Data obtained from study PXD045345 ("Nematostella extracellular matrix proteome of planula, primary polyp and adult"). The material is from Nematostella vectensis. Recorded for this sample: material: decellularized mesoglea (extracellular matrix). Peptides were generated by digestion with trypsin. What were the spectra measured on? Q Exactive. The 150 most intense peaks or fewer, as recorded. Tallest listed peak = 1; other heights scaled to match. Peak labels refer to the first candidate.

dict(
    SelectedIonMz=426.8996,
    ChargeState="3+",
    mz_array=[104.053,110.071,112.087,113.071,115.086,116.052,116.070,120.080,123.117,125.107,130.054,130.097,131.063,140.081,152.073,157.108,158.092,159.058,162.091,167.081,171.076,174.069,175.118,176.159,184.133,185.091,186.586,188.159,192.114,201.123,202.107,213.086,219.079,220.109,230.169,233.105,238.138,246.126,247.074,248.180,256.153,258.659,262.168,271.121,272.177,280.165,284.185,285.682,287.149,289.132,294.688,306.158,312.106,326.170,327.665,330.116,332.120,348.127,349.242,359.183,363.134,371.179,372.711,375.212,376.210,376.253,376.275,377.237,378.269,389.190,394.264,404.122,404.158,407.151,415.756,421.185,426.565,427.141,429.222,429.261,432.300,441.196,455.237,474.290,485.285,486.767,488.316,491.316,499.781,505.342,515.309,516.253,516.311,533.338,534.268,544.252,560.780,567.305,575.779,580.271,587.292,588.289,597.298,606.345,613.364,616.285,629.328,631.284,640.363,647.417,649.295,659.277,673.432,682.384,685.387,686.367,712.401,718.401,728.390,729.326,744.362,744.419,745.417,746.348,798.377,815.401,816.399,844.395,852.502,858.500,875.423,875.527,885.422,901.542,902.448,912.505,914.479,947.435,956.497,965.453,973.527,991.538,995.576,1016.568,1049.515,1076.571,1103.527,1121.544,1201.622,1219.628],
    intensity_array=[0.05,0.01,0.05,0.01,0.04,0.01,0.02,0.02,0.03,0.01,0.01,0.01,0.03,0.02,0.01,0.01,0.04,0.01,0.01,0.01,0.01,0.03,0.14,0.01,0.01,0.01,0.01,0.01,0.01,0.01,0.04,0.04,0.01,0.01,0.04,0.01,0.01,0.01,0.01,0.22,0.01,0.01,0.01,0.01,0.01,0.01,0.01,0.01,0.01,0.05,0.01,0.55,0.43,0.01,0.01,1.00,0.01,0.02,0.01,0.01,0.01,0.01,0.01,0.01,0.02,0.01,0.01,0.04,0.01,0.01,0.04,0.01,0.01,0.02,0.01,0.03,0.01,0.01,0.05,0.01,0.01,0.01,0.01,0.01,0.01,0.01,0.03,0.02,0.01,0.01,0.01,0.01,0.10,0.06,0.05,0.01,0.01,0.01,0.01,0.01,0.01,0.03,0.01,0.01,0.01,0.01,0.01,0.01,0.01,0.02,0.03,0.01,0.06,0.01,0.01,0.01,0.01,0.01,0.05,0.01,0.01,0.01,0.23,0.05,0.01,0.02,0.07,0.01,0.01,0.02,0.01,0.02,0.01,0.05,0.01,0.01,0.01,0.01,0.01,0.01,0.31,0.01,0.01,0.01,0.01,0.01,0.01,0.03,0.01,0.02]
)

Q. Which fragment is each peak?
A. y1 +R (175.118); y2 +M (306.158); y3 +D (421.185); y4 +L (534.268); y5 +D (649.295); y6 +P (746.348); y7 +R (902.448); b1 +[TMT6plex]-F (377.237); b2 +R (533.338); b4 +PD (745.417); b5 +L (858.500); b6 +D (973.527); y1-18 (157.108); y1-17 (158.092); y2-17 (289.132); y3-17 (404.158); y4-18 (516.253); y5-18 (631.284); y6-17 (729.326); y7-17 (885.422); b2-17 (516.311); b2-17^2 (258.659); b3-17 (613.364); b4-17 (728.390); b6-17 (956.497); a1 (349.242); a2 (505.342); internal-PD-28 (185.091); internal-PD (213.086); internal-DM-28 (219.079); internal-DM (247.074); internal-PDL (326.170); internal-PDLD (441.196); immonium M (104.053); immonium R-17 (112.087); immonium F (120.080); intact tag (230.169)

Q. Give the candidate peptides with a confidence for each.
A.
1) [TMT6plex]-FRPDLDMR	confident, 99%

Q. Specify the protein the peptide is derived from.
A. Urocanate hydratase (NEMVEDRAFT_v1g239590, A7RNH9), residues 79 to 86.

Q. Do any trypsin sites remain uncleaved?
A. No site was missed.

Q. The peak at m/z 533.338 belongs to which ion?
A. The peak at m/z 533.338 is b2: the first 2 residues (FR), charge 1+.

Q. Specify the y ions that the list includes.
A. y1, y2, y3, y4, y5, y6 and y7.